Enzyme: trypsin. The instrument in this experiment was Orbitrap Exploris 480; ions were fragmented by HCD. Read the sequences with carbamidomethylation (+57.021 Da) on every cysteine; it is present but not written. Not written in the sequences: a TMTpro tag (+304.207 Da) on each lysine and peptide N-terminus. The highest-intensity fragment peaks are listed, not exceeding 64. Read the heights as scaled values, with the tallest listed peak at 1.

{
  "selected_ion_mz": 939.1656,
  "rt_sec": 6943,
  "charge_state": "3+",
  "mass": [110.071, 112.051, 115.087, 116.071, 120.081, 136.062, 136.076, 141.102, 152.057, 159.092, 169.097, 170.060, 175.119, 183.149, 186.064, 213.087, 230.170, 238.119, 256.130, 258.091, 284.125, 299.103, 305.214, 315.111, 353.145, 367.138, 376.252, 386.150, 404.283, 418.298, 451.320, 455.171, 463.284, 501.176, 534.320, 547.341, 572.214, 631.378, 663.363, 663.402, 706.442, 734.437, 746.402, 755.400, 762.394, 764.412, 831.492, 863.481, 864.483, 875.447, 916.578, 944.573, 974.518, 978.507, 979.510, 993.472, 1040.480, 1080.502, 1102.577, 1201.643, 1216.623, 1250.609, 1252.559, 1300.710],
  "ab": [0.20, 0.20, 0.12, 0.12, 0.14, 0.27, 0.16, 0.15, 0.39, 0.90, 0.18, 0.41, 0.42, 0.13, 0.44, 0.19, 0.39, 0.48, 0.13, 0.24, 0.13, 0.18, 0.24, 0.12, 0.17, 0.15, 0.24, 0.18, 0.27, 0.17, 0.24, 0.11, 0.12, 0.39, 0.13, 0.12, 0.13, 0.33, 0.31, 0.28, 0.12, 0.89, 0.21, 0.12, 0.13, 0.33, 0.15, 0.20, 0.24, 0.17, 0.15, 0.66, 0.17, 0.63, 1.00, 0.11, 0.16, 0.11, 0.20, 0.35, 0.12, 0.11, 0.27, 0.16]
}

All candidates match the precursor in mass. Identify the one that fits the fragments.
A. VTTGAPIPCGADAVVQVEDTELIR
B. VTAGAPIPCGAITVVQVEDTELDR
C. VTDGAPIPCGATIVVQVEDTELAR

A, peptide VTTGAPIPCGADAVVQVEDTELIR. b and y ions matched: 12 for A, 2 for B and 2 for C.

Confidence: high
Peak identities:
mz,ion
175.12,y1
631.38,y5
746.40,y6
875.45,y7
974.52,y8
1102.58,y9
1300.71,y11
404.28,b1
663.40,b4
734.44,b5
831.49,b6
944.57,b7
706.44,a5
916.58,a7
315.11,internal PCG
386.15,internal PCGA
501.18,internal PCGAD
572.21,internal PCGADA
305.21,intact tag